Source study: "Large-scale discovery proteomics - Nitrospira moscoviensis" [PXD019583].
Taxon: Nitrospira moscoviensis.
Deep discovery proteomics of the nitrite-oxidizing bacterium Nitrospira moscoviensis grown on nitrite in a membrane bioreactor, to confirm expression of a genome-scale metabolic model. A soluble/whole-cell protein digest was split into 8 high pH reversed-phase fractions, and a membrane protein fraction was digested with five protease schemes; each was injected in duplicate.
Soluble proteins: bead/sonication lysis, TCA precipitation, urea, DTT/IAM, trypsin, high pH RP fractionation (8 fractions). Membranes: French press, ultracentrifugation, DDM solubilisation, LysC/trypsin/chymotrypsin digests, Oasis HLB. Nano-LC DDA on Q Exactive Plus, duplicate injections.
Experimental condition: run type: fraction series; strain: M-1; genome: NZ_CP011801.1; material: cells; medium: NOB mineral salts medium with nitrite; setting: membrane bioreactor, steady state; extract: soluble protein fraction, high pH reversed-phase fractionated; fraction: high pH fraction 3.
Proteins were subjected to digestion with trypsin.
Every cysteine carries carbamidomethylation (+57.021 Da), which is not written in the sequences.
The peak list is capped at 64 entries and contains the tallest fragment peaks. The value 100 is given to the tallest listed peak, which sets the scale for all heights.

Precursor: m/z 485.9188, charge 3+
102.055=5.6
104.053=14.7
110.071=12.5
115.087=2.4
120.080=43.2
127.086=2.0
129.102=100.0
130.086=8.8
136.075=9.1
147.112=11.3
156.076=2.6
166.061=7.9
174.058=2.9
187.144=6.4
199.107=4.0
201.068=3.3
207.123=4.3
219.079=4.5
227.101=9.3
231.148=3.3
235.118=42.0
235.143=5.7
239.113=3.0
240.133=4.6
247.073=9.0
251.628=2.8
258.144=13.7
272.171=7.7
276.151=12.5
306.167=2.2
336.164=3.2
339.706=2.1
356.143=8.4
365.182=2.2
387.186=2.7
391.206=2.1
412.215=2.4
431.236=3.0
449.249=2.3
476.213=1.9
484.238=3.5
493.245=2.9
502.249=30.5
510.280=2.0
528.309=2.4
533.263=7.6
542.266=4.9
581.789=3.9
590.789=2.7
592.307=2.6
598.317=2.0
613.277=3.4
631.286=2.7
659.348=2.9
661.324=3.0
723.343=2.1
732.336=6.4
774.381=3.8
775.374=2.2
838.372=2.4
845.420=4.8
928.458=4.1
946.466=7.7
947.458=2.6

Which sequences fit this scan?
FKPHTLTEPEEK
Probability: 99%
Alternatives: none in contention

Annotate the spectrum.
147.112  y1+
276.151  y2+
502.249  y4+
251.628  y4++
631.286  y5+
732.336  y6+
845.420  y7+
946.466  y8+
542.266  y9++
590.789  y10++
510.280  b4+
306.167  b5++
129.102  y1-H2O+
130.086  y1-NH3+
258.144  y2-H2O+
387.186  y3-H2O+
484.238  y4-H2O+
613.277  y5-H2O+
928.458  y8-H2O+
533.263  y9-H2O++
581.789  b10-H2O++
336.164  PHT internal
356.143  EPE internal
449.249  PHTL internal
102.055  imm(E)
110.071  imm(H)
120.080  imm(F)

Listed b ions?
b4 and b5.

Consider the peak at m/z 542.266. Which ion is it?
That's y9++ at m/z 542.266, in other words the last 9 residues (HTLTEPEEK), charge 2+.

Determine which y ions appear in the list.
y1, y2, y4, y5, y6, y7, y8, y9 and y10.